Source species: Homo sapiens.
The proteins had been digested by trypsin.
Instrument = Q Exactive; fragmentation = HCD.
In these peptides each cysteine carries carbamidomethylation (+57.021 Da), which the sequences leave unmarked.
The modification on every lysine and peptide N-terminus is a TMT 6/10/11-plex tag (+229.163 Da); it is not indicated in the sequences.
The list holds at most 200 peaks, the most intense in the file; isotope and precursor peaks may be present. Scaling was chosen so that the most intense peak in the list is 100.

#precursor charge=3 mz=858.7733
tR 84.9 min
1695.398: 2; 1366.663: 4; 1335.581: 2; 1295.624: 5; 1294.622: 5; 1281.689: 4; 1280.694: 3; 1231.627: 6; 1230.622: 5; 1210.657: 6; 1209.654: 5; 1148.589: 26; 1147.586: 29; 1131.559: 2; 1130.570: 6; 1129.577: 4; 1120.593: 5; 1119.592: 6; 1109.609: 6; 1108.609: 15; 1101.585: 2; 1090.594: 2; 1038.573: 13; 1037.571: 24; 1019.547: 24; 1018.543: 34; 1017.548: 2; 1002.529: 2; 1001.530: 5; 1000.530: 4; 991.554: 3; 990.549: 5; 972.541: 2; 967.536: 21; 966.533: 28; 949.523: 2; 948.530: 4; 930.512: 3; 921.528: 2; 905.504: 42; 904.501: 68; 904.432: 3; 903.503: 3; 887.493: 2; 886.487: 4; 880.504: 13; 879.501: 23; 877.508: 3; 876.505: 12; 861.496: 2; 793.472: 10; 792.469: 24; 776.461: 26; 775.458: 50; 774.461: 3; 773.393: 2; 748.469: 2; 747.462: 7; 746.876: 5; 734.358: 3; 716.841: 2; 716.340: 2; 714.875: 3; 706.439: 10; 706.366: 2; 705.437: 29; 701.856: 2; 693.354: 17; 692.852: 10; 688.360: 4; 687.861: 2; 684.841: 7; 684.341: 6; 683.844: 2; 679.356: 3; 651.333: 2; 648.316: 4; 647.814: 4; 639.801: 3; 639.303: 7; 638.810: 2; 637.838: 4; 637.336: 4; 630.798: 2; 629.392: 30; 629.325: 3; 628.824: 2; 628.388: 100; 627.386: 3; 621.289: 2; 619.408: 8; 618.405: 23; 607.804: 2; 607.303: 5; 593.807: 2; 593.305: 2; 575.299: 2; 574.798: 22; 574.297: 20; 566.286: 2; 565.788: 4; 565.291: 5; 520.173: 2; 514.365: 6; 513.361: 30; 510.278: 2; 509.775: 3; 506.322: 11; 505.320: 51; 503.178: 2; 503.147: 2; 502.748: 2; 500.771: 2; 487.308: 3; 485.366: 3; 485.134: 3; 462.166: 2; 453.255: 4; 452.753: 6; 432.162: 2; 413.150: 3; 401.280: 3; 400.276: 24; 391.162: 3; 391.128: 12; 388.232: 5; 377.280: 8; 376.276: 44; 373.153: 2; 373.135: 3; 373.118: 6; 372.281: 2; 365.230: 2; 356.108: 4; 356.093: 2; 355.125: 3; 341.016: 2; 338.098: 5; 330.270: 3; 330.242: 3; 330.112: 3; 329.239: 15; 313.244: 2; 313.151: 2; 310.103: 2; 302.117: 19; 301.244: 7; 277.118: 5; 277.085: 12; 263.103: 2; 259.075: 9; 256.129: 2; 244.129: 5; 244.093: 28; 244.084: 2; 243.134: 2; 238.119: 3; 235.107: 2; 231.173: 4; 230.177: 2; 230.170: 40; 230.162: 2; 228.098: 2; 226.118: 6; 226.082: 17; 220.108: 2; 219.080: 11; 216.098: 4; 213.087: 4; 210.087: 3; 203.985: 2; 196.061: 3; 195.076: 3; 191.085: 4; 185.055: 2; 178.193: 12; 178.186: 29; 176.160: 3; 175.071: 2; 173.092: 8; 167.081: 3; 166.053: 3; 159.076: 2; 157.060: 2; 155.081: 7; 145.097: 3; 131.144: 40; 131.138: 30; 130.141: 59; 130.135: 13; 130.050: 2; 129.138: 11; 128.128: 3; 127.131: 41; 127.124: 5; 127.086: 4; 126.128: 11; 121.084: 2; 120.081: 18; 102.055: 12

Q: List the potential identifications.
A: {"VALDFENEM(ox)ATAASSSSLEK": "confident"}

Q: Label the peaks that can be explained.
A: b4+ at 628.388, b6+ at 904.501, reporter at 130.141, y2+ at 505.320, b5+ at 775.458, y1+ at 376.276, b6+ 13C at 905.504, reporter at 127.131, intact tag at 230.170, reporter at 131.144, b7+ at 1018.543, b4+ 13C at 629.392, reporter at 131.138, b3+ at 513.361, y4+ at 705.437, b8+ at 1147.586, EN internal at 244.093, y7+ at 966.533, b8+ 13C at 1148.589, b5+ 13C at 776.461, y8+ at 1037.571, b2+ at 400.276, b7+ 13C at 1019.547, y5+ at 792.469, y3+ at 618.405, y6+ at 879.501, y7+ 13C at 967.536, immonium F at 120.081, EN-H2O internal at 226.082, b1+ at 329.239, y9+ at 1108.609, reporter at 130.135, y8+ 13C at 1038.573, y6+ 13C at 880.504, EM(ox) internal at 277.085, NEM(ox) internal at 391.128, a6+ at 876.505, immonium E at 102.055, M(ox)A internal at 219.080, reporter at 126.128, y2+ 13C at 506.322, reporter at 129.138, y4+ 13C at 706.439, y5+ 13C at 793.472, EM(ox)-H2O internal at 259.075, y3+ 13C at 619.408, y1+ 13C at 377.280, AT internal at 173.092, AT-H2O internal at 155.081, a5+ at 747.462, a1+ at 301.244, y9+ 13C at 1109.609, b8-NH3+ at 1130.570, a8+ at 1119.592, b3+ 13C at 514.365, ATA-H2O internal at 226.118, y10+ 13C at 1210.657, b9-CH4SO+ 13C at 1231.627, NEM(ox)-H2O internal at 373.118, FE internal at 277.118, reporter at 127.124, a8+ 13C at 1120.593, b9+ at 1294.622, y10+ at 1209.654, b9-CH4SO+ at 1230.622, ATA internal at 244.129, a7+ at 990.549, b9+ 13C at 1295.624, b7-H2O+ 13C at 1001.530, y11+ 13C at 1281.689, b8-H2O+ at 1129.577, EN-CO internal at 216.098, M(ox)A-CO internal at 191.085, intact tag 13C at 231.173, b6-H2O+ at 886.487, b7-H2O+ at 1000.530, y7-H2O+ at 948.530, a7+ 13C at 991.554, AT-CO internal at 145.097, b2+ 13C at 401.280, y5-H2O+ at 774.461, a6+ 13C at 877.508, a3+ at 485.366, FEN internal at 391.162, y11+ at 1280.694, ENE-H2O internal at 355.125, ENE internal at 373.135, y2-H2O+ at 487.308, b1+ 13C at 330.242, reporter at 128.128, y6-H2O+ at 861.496, b7-H2O+ 13C2 at 1002.529, b6-H2O+ 13C at 887.493, immonium F 13C at 121.084, y9-H2O+ at 1090.594, SS internal at 175.071, NEM(ox)A internal at 462.166, DF internal at 263.103, AS internal at 159.076, SS-H2O internal at 157.060, a5+ 13C at 748.469, a2+ at 372.281, DF-CO internal at 235.107, FEN-H2O internal at 373.153, ENEM(ox) internal at 520.173, LE internal at 243.134

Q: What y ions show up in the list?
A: y1, y2, y3, y4, y5, y6, y7, y8, y9, y10 and y11.

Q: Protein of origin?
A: Actin, alpha skeletal muscle (ACTA1, P68133), residues 221 to 240 (other genes whose proteins hold it: 3).